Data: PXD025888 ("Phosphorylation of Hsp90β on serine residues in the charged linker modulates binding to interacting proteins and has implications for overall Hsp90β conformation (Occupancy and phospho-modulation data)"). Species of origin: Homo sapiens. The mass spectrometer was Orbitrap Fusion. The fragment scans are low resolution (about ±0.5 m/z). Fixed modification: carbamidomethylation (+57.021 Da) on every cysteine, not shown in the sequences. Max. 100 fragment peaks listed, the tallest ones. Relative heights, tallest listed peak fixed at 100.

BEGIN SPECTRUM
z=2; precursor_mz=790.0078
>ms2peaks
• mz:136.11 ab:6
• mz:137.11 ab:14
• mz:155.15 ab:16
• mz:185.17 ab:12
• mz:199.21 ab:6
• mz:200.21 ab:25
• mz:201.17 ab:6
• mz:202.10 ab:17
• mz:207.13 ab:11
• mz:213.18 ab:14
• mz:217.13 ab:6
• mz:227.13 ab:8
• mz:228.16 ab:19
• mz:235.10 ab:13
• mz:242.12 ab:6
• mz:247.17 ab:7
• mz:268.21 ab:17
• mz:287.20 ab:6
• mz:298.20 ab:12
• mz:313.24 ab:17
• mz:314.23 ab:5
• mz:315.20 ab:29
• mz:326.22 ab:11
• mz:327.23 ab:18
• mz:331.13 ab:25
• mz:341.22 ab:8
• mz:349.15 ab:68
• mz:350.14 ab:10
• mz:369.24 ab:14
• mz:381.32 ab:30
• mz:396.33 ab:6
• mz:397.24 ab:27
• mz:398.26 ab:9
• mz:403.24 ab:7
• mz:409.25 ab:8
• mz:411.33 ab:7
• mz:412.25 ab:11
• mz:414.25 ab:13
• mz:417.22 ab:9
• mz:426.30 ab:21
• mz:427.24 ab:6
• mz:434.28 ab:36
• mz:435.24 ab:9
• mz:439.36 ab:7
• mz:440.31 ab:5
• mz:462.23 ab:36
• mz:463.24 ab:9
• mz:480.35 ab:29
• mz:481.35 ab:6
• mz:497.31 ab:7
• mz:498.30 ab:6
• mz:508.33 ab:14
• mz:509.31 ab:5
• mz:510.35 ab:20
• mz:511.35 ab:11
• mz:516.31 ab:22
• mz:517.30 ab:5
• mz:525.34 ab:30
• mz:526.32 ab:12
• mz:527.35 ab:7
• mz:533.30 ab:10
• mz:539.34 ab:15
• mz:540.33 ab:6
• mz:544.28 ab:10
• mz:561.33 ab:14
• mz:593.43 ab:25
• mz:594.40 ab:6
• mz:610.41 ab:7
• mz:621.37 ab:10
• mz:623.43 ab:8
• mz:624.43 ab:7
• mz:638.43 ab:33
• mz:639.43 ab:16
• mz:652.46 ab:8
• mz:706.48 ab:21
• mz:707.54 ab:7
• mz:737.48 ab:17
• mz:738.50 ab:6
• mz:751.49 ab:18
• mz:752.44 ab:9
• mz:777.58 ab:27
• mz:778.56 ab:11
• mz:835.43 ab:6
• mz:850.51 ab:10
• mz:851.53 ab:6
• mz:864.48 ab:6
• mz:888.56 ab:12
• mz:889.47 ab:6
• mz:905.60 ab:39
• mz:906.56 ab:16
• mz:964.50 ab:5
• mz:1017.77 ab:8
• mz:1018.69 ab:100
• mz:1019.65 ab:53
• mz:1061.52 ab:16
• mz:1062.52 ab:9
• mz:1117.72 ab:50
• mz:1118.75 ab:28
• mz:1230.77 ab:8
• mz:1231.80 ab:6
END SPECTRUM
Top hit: FSNLVLQALLVLLK[Label:13C(6)15N(2)] - confident
Modifications: a heavy SILAC label on K14
Chemical formula: C70[13C]6H131N15[15N]2O18
Precursor mass error: +0.7 ppm
Bonds covered: 12 of 13
Protein's organism: Homo sapiens
Residues whose order the peaks leave open: F1-S2
What each peak is:
137.11,y1-H2O
155.15,y1
207.13,a2
217.13,b2-H2O
235.10,b2
268.21,y2
331.13,b3-H2O
349.15,b3
350.14,b3 iso1
381.32,y3
434.28,a4
462.23,b4
463.24,b4 iso1
480.35,y4
481.35,y4 iso1
533.30,a5
544.28,b5-NH3
561.33,b5
593.43,y5
594.40,y5 iso1
706.48,y6
707.54,y6 iso1
777.58,y7
778.56,y7 iso1
888.56,y8-NH3
889.47,y8-NH3 iso1
905.60,y8
906.56,y8 iso1
1018.69,y9
1019.65,y9 iso1
1117.72,y10
1118.75,y10 iso1
1230.77,y11
1231.80,y11 iso1